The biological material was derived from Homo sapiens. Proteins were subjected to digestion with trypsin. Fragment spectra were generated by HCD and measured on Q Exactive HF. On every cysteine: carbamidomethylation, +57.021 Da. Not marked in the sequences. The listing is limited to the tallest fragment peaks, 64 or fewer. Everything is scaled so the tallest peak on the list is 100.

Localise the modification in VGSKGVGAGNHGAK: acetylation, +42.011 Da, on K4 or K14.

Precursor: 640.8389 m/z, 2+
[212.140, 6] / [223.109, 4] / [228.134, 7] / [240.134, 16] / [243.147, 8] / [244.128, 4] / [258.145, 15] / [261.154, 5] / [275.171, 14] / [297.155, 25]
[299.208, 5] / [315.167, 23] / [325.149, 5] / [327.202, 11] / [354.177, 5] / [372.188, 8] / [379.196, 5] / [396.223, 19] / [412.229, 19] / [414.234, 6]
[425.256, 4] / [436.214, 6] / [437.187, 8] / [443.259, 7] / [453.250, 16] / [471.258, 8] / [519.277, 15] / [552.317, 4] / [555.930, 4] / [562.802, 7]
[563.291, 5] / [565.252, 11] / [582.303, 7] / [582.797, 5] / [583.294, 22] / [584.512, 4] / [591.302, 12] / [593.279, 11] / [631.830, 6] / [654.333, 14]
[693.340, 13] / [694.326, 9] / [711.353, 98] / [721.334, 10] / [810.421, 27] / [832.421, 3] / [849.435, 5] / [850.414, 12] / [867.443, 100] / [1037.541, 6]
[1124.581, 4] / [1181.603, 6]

ion(s): y(6) at 583.294, y(8) at 711.353 and y(10) at 867.443 | fits: K4 | does not fit: K14. Position of the modification: K4. Written out: VGSK[Acetyl]GVGAGNHGAK.

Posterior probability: 0.99
Fragment annotation: 228.134 (internal K[Acetyl]G); 244.128 (b(3)); 258.145 (y(3)-NH3); 275.171 (y(3)); 297.155 (internal GSK[Acetyl]-H2O); 315.167 (internal GSK[Acetyl]); 327.202 (internal K[Acetyl]GV); 372.188 (internal GSK[Acetyl]G); 396.223 (b(4)-H2O); 412.229 (y(4)); 414.234 (b(4)); 443.259 (a(5)); 453.250 (b(5)-H2O); 471.258 (b(5)); 519.277 (y(11)++); 552.317 (b(6)-H2O); 582.303 (y(13)-H2O++); 582.797 (y(13)-NH3++); 583.294 (y(6)); 591.302 (y(13)++); 631.830 (p-H2O++); 654.333 (y(7)); 694.326 (y(8)-NH3); 711.353 (y(8)); 810.421 (y(9)); 850.414 (y(10)-NH3); 867.443 (y(10)); 1037.541 (y(11)); 1124.581 (y(12)); 1181.603 (y(13))